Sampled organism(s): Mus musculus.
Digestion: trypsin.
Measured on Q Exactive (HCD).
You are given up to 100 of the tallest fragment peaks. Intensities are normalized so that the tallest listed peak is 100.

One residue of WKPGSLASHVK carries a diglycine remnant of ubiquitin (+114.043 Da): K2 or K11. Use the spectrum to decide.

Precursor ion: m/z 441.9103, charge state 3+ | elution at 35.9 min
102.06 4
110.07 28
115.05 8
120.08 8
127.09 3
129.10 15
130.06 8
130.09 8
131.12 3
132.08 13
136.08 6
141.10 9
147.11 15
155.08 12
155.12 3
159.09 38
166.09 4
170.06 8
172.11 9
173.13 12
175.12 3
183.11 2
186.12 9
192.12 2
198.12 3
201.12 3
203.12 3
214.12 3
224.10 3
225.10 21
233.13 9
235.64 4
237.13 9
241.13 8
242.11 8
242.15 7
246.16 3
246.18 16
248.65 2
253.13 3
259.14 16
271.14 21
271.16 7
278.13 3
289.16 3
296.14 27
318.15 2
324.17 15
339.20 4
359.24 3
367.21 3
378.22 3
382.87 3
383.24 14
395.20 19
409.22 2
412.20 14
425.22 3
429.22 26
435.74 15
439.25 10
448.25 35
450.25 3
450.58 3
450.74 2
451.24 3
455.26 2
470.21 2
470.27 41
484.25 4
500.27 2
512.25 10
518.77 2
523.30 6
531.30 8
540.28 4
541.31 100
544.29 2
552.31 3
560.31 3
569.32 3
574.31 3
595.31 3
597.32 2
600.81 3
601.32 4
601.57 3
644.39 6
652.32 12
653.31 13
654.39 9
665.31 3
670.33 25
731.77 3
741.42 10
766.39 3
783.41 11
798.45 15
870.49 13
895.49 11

K2, not K11, is consistent with y9^2 at 448.25, y4 at 470.27 and y5 at 541.31. The position is K2, as in WK[GG]PGSLASHVK.

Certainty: very high
Interpreted peaks:
110.07	imm. H
127.09	internal PG-28
129.10	y1-18
130.09	y1-17
147.11	y1
155.08	internal PG
159.09	imm. W
173.13	internal SL-28
183.11	internal SL-18
192.12	y3^2
201.12	internal SL
224.10	internal PGS-18
225.10	internal SH
235.64	y4^2
237.13	internal HV
242.11	internal PGS
246.18	y2
271.16	y5^2
278.13	internal ASH-18
296.14	internal ASH
324.17	internal SHV
383.24	y3
395.20	internal ASHV
409.22	internal LASH
412.20	b2-17
429.22	b2
439.25	y9-18^2
448.25	y9^2
470.27	y4
484.25	internal K[GG]PGS
523.30	y5-18
541.31	y5
569.32	y10^2
652.32	b5-18
653.31	b5-17
654.39	y6
670.33	b5
741.42	y7
766.39	b6-17
783.41	b6
798.45	y8
895.49	y9